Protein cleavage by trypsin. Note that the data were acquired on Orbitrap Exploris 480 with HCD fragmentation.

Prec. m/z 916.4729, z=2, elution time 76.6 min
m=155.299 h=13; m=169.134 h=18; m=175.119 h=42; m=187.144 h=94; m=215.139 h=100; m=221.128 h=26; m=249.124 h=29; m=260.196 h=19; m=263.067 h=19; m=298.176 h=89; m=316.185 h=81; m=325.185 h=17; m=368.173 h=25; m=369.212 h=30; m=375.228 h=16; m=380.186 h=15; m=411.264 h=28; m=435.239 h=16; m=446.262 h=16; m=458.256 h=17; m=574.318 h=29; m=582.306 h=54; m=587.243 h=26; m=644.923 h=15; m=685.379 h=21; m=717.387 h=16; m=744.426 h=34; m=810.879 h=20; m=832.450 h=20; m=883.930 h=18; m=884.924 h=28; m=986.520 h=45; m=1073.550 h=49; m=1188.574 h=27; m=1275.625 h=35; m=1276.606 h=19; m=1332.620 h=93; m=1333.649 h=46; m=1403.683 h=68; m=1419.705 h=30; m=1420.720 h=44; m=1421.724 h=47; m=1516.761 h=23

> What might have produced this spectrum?
  TLTIAGSDSGGGAGIQADLK (prob. 0.99)

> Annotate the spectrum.
- 215.14: b2
- 187.14: a2
- 1332.62: y15
- 298.18: b3-18
- 316.19: b3
- 1403.68: y16
- 1073.55: y12
- 986.52: y11
- 1275.63: y14
- 744.43: y7
- 574.32: y5
- 411.26: b4-18
- 1188.57: y13
- 1516.76: y17
- 260.20: y2
- 446.26: y4
- 375.23: y3

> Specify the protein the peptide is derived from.
hydroxymethylpyrimidine kinase (thiD, Q1LS21), residues 8 to 27.